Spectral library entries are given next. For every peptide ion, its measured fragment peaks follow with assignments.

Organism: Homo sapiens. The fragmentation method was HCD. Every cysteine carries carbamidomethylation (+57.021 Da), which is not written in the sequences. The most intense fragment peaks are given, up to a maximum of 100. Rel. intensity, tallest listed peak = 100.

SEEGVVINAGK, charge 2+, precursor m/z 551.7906
    101.071 <11> (int(AG-CO))
    102.055 <13> (immonium E)
    110.071 <9>
    115.021 <4>
    120.081 <6>
    126.055 <16>
    129.066 <7> (int(AG))
    129.102 <43> (y1-H2O)
    130.086 <9> (y1-NH3)
    131.081 <8>
    136.075 <5>
    141.066 <2>
    143.118 <4>
    144.065 <5>
    147.058 <2>
    147.113 <16> (y1)
    153.065 <2>
    154.049 <22>
    157.096 <4> (int(GV))
    159.076 <19> (int(EG-CO))
    160.042 <4>
    171.076 <25>
    172.059 <5>
    175.119 <8>
    178.053 <4>
    181.097 <5>
    185.091 <4>
    185.164 <5> (int(VI-CO))
    186.087 <5> (int(NA))
    187.071 <10> (int(EG))
    187.144 <7>
    189.087 <100> (a2)
    197.128 <4>
    199.071 <10> (b2-H2O)
    204.134 <11> (y2)
    212.102 <2>
    213.158 <5> (int(VI))
    214.154 <6>
    217.081 <90> (b2)
    228.134 <6> (int(IN))
    230.112 <4>
    239.094 <5>
    240.094 <4>
    240.133 <6>
    241.080 <4>
    256.165 <7> (int(GVV))
    258.144 <2> (y3-NH3)
    260.196 <6>
    268.128 <5> (int(EGV-H2O))
    271.128 <6>
    275.171 <14> (y3)
    286.139 <10> (int(EGV))
    293.112 <2>
    301.186 <2> (y6++)
    321.156 <2>
    327.167 <2>
    327.202 <9> (int(VIN))
    328.112 <4> (b3-H2O)
    339.201 <6>
    345.138 <5>
    346.121 <6> (b3)
    367.196 <6>
    369.174 <4>
    372.186 <8> (y4-NH3)
    385.134 <4> (b4-H2O)
    385.206 <4> (int(EGVV))
    389.213 <35> (y4)
    397.168 <2>
    398.240 <4> (int(VINA))
    403.144 <7> (b4)
    450.229 <2>
    468.731 <2>
    469.233 <4>
    472.244 <5>
    474.218 <6>
    484.201 <4> (b5-H2O)
    485.269 <4> (y5-NH3)
    500.756 <6>
    502.298 <37> (y5)
    525.769 <4>
    561.300 <4>
    565.258 <2>
    575.304 <6>
    599.275 <4>
    599.773 <7>
    601.366 <51> (y6)
    658.354 <13>
    700.435 <7> (y7)
    750.363 <2>
    757.454 <35> (y8)
    868.490 <7> (y9-H2O)
    869.481 <3> (y9-NH3)
    872.454 <8>
    873.443 <5>
    886.499 <32> (y9)
    936.449 <6>
    943.491 <7>
    1000.497 <2>
    1049.539 <2>
    1050.531 <4>
Estimated probability: 0.99

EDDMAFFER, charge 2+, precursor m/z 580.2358
    110.071 <1>
    115.087 <3>
    116.070 <6>
    120.080 <24> (immonium F)
    129.102 <4>
    130.068 <1>
    130.086 <1>
    130.097 <1>
    136.039 <3>
    139.049 <2>
    147.112 <2>
    154.060 <1>
    155.080 <4>
    157.108 <2> (y1-H2O)
    158.091 <7> (y1-NH3)
    171.076 <6>
    171.148 <2>
    172.071 <2>
    173.091 <3>
    175.089 <3> (int(MA-CO))
    175.118 <72> (y1)
    181.060 <21>
    185.054 <1>
    185.164 <1>
    191.117 <4> (int(AF-CO))
    199.070 <20>
    201.086 <3>
    203.083 <3> (int(MA))
    209.054 <1>
    217.081 <6> (a2)
    219.078 <7> (int(DM-CO))
    219.111 <3> (int(AF))
    219.148 <3>
    226.117 <4>
    227.065 <29> (b2-H2O)
    231.060 <3> (int(DD))
    235.106 <1>
    245.075 <3> (b2)
    247.074 <5> (int(DM))
    249.122 <6> (int(FE-CO))
    252.097 <3>
    267.148 <7> (int(FF-CO))
    268.092 <1>
    269.123 <9>
    270.104 <1>
    277.116 <12> (int(FE))
    278.076 <1>
    286.150 <3> (y2-H2O)
    287.132 <11> (y2-NH3)
    295.143 <5> (int(FF))
    296.086 <4>
    304.160 <21> (y2)
    314.095 <4>
    318.111 <3> (int(DMA))
    324.081 <13>
    342.091 <63> (b3-H2O)
    344.090 <2>
    350.149 <1> (int(MAF))
    360.102 <15> (b3)
    361.110 <4>
    362.100 <1> (int(DDM))
    366.178 <1> (int(AFF))
    379.121 <10>
    386.117 <1>
    397.133 <68>
    415.141 <3>
    416.192 <6>
    423.149 <1>
    433.220 <1> (y3-H2O)
    434.201 <11> (y3-NH3)
    451.227 <66> (y3)
    455.120 <12>
    473.131 <22> (b4-H2O)
    498.165 <1>
    522.303 <5>
    544.168 <6> (b5-H2O)
    563.260 <1>
    598.295 <91> (y4)
    610.267 <2>
    617.357 <3>
    651.324 <1> (y5-H2O)
    652.308 <4> (y5-NH3)
    669.331 <100> (y5)
    716.434 <1>
    723.356 <1>
    800.372 <15> (y6)
    915.398 <14> (y7)
    1030.408 <1>
Estimated probability: 0.99

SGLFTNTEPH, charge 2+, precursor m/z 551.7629
    110.072 <8> (immonium H)
    117.066 <2> (a2)
    120.081 <41> (immonium F)
    129.102 <10>
    130.086 <3>
    136.076 <3>
    143.118 <2> (int(GL-CO))
    145.061 <6> (b2)
    147.113 <4>
    156.077 <17> (y1)
    157.133 <2>
    159.077 <2>
    159.092 <2>
    171.113 <2> (int(GL))
    175.119 <4>
    176.107 <3>
    191.117 <3>
    201.123 <1>
    213.123 <7>
    215.139 <3>
    216.097 <3> (int(TN))
    219.113 <1>
    221.128 <7> (int(FT-CO))
    230.150 <4> (a3)
    231.113 <1> (int(FT-H2O))
    233.165 <10> (int(LF-CO))
    235.119 <30> (y2-H2O)
    240.134 <3> (b3-H2O)
    243.133 <2>
    249.123 <6> (int(FT))
    253.129 <100> (y2)
    258.145 <42> (b3)
    261.162 <3> (int(LF))
    284.008 <2>
    294.180 <2>
    299.135 <2> (y5++)
    310.176 <2>
    325.164 <2>
    330.954 <1>
    343.072 <2>
    345.152 <2>
    349.659 <1> (y6++)
    360.193 <2>
    364.161 <7> (y3-H2O)
    377.217 <4> (a4)
    382.171 <5> (y3)
    400.192 <2>
    405.216 <4> (b4)
    414.187 <8> (y7-H2O++)
    423.189 <3> (y7++)
    423.696 <2>
    428.179 <2>
    430.230 <2>
    446.197 <3>
    454.972 <12>
    460.263 <2>
    462.222 <2>
    464.213 <2> (int(FTNT))
    464.966 <4>
    465.212 <2> (y4-H2O)
    470.730 <5> (y8-H2O++)
    478.265 <1> (a5)
    479.974 <4>
    483.219 <10> (y4)
    488.249 <3> (b5-H2O)
    490.956 <5>
    496.990 <3>
    499.238 <2> (y9-H2O++)
    506.264 <2> (b5)
    525.237 <2>
    534.250 <2>
    542.759 <2> (precursor-H2O++)
    543.253 <2> (precursor-NH3++)
    557.237 <1>
    575.239 <4>
    579.255 <3> (y5-H2O)
    580.240 <4> (y5-NH3)
    593.259 <2>
    597.263 <22> (y5)
    642.315 <2>
    662.327 <3>
    680.303 <5> (y6-H2O)
    681.288 <5> (y6-NH3)
    698.310 <50> (y6)
    706.338 <2>
    708.298 <2>
    790.372 <2>
    791.374 <5>
    810.350 <2>
    815.371 <2>
    824.384 <1>
    827.365 <10> (y7-H2O)
    832.382 <1> (b8-H2O)
    845.378 <36> (y7)
    958.461 <2> (y8)
Estimated probability: 0.99

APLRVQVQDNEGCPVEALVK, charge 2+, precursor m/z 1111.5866
    129.103 <33> (y1-H2O)
    130.087 <28> (y1-NH3)
    133.044 <10> (immonium C(cam))
    147.113 <53> (y1)
    169.097 <5> (b2)
    169.134 <56> (int(PV-CO))
    183.150 <5>
    185.130 <10> (int(AL))
    185.165 <5>
    197.129 <30> (int(PV))
    228.172 <5> (y2-H2O)
    244.094 <5> (int(QD))
    246.182 <82> (y2)
    314.172 <5> (int(EAL))
    326.171 <65> (int(PVE))
    359.266 <59> (y3)
    397.210 <76> (int(PVEA))
    421.258 <5> (b4-NH3)
    430.304 <82> (y4)
    438.284 <22> (b4)
    482.299 <9>
    510.294 <25> (int(PVEAL))
    537.354 <11> (b5)
    559.346 <46> (y5)
    609.365 <11> (int(PVEALV))
    625.828 <11> (b11++)
    654.335 <12> (b12++)
    665.408 <25> (b6)
    689.351 <6>
    720.364 <14>
    725.848 <15> (b13-NH3++)
    734.357 <43> (b13++)
    736.482 <12> (a7)
    755.466 <65> (y7)
    764.480 <38> (b7)
    782.886 <5> (b14++)
    783.384 <6> (b14++ iso1)
    810.415 <5>
    818.413 <10>
    832.408 <31> (b15++)
    832.920 <26>
    882.943 <11>
    883.435 <15>
    887.933 <5> (b16-H2O++)
    888.433 <15> (b16-NH3++)
    892.541 <36> (b8)
    896.939 <57> (b16++)
    915.496 <6> (y8)
    918.456 <10>
    923.455 <15> (b17-H2O++)
    923.953 <25> (b17-NH3++)
    932.460 <78> (b17++)
    966.484 <11>
    972.520 <27> (y9)
    974.993 <9>
    976.011 <6>
    980.483 <9> (b18-NH3++)
    980.979 <25>
    981.465 <22>
    989.003 <39> (b18++)
    990.530 <5> (b9-NH3)
    1007.565 <100> (b9)
    1030.030 <6> (b19-NH3++)
    1033.001 <13>
    1038.534 <26> (b19++)
    1076.079 <11> (y19++)
    1090.069 <16>
    1090.545 <5>
    1102.580 <40> (precursor-H2O++)
    1103.080 <92> (precursor-NH3++)
    1121.602 <12> (b10)
    1170.666 <5>
    1171.676 <5>
    1197.698 <9>
    1201.665 <4>
    1215.611 <44> (y11)
    1216.599 <30>
    1250.652 <41> (b11)
    1284.628 <6>
    1307.686 <23> (b12)
    1308.672 <16>
    1330.620 <8> (y12)
    1376.703 <19>
    1377.687 <18>
    1400.664 <13>
    1401.665 <13>
    1439.707 <28> (a13)
    1450.686 <14> (b13-NH3)
    1458.664 <5>
    1467.704 <99> (b13)
    1635.814 <13>
    1663.821 <24> (b15)
    1665.812 <10>
    1792.872 <36> (b16)
    1863.915 <17> (b17)
    1865.881 <11>
    1976.995 <18> (b18)
    1978.025 <19>
    1978.991 <11>
    2077.066 <5>
Estimated probability: 0.99